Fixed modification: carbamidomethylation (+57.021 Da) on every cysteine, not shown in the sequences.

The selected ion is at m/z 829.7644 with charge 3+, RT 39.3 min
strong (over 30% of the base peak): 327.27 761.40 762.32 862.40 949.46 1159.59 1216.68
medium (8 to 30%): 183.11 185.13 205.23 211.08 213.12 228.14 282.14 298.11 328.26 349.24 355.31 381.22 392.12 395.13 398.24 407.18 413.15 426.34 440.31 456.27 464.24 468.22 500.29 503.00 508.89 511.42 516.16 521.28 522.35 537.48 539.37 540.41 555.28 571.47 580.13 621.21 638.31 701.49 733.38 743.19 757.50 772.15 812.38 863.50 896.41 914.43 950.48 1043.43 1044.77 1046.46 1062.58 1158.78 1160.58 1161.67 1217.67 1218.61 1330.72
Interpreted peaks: 349.24 [y(3) +MAK]; 464.24 [y(4) +D]; 761.40 [y(7) +PEA]; 381.22 [y(7)^2]; 862.40 [y(8) +T]; 949.46 [y(9) +S]; 1062.58 [y(10) +I]; 1159.59 [y(11) +P]; 1216.68 [y(12) +G]; 213.12 [b(2) +VL]; 327.27 [b(3) +N]; 426.34 [b(4) +V]; 539.37 [b(5) +L]; 638.31 [b(6) +V]; 1158.78 [b(10)]; 521.28 [b(5)-H2O]; 185.13 [a(2)]; 511.42 [a(5)]; 762.32 [y(7) iso1]; 950.48 [y(9) iso1]; 1160.58 [y(11) iso1]; 1217.67 [y(12) iso1]
Best hit: VLNVLVENYNIGPISTPEADMAK [secure]
Share of listed intensity explained: 57% | Backbone bonds with an ion: 14 of 22 | Measured neutral mass: 2486.271 Da | Cleavage: one end was not made by the enzyme | Order not fixed by the main ion series: V1-L2, E7-N10, P17-A19, M21-K23

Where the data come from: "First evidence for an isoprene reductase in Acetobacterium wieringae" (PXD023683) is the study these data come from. Conditions of this sample: organism: enrichment culture (Acetobacterium wieringae and Comamonas sp.); material: cells; medium: H2/bicarbonate minimal medium; treatment: isoprene; time: 10 days. Enzymatic digestion was performed using trypsin. The instrument was Orbitrap Fusion Lumos, and the fragmentation method was HCD. Fragments were measured at unit resolution, so match them within 0.5 m/z.